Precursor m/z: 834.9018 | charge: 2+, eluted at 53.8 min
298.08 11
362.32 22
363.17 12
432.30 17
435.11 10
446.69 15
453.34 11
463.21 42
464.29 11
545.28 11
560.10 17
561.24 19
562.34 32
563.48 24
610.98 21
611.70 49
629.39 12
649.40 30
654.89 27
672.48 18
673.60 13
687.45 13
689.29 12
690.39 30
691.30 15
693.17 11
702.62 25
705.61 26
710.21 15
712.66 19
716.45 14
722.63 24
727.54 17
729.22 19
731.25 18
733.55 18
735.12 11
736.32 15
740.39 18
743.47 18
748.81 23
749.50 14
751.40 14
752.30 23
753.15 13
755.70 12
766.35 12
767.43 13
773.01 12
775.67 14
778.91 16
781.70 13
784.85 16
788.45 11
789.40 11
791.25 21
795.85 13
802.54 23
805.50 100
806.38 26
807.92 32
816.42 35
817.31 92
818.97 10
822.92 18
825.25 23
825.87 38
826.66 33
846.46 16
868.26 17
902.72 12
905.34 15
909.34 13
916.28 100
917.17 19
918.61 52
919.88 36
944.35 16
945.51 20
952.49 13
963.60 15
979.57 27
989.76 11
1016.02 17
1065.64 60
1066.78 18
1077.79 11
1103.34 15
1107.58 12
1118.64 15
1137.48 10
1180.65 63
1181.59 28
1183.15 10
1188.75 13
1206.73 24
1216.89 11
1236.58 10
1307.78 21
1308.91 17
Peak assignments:
y3: 362.32
y4: 463.21
y5: 562.34
y6: 690.39
y7: 805.50
y8: 918.61
y9: 1065.64
y10: 1180.65
y12++: 705.61
b7: 751.40
b9: 979.57
b10: 1107.58
b11: 1206.73
b12: 1307.78
y6-H2O: 672.48
b8-H2O: 846.46
parent-H2O++: 825.87
y4 M+1: 464.29
y6 M+1: 691.30
y7 M+1: 806.38
y9 M+1: 1066.78
y10 M+1: 1181.59
Putative IDs:
* ATSTQDFLDQVTSQK	0.99
Calculated monoisotopic mass: 1667.8002 Da | Mass error: -6.7 ppm | Cleavages seen: 9 of 14 | Measured neutral mass: 1667.789 Da

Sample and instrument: The specimen is from Homo sapiens. Proteins were subjected to digestion with trypsin. For these measurements the instrument was LTQ Orbitrap Velos and fragmentation was done by CID. Fragment m/z values are accurate only to about 0.5.